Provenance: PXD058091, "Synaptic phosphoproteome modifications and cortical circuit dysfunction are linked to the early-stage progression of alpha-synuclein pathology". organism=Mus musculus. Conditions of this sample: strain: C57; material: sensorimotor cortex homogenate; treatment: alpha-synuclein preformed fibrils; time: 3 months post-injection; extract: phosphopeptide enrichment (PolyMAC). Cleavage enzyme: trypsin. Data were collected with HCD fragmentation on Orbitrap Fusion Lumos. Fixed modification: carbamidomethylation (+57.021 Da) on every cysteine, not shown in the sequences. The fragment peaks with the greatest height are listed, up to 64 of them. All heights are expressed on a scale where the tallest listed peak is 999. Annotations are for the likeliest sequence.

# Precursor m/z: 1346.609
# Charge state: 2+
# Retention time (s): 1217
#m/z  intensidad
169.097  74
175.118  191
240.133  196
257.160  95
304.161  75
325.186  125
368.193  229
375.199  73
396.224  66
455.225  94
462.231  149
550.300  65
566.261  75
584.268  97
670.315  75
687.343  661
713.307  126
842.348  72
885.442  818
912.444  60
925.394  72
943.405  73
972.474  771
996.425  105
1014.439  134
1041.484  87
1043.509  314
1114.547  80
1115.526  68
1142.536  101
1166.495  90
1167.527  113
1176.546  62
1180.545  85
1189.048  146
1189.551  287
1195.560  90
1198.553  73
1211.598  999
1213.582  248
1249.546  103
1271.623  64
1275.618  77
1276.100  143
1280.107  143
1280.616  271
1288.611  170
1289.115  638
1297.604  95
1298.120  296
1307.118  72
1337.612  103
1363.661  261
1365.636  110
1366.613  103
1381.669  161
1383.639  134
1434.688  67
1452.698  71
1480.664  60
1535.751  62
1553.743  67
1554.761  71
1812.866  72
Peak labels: internal-PA = 169.097; y1 = 175.118; internal-PAA = 240.133; y2 = 304.161; internal-PAAQ = 368.193; y3 = 375.199; internal-PAAQS = 455.225; y4 = 462.231; b6-17 = 550.300; internal-PAAQSE = 584.268; y6-17 = 670.315; y6 = 687.343; y8 = 885.442; b9 = 912.444; y9 = 972.474; b10 = 1041.484; y10 = 1043.509; y11 = 1114.547; b11 = 1142.536; b12-18 = 1195.560; y12 = 1211.598; b12 = 1213.582; y13-98 = 1280.616; prec-98^2+ = 1297.604; prec-18^2+ = 1337.612; y14-98 = 1381.669; b14-98 = 1383.639; y15-98 = 1452.698; y16-98 = 1553.743
Assignment: AKPAAQSEEETATS[Phospho]PAASPTPQSAER - 98%
Modified residues: phosphorylation on S14
Molecular formula: C107H175N32O47P
Bond coverage: 14 of 25
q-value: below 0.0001
Protein: Eukaryotic translation initiation factor 3 subunit B (Eif3b, Q8JZQ9)
Protein positions: 62-87
Species: Mus musculus
Order taken from the database: A1-E9, T13-S14, P19-T20, P21-Q22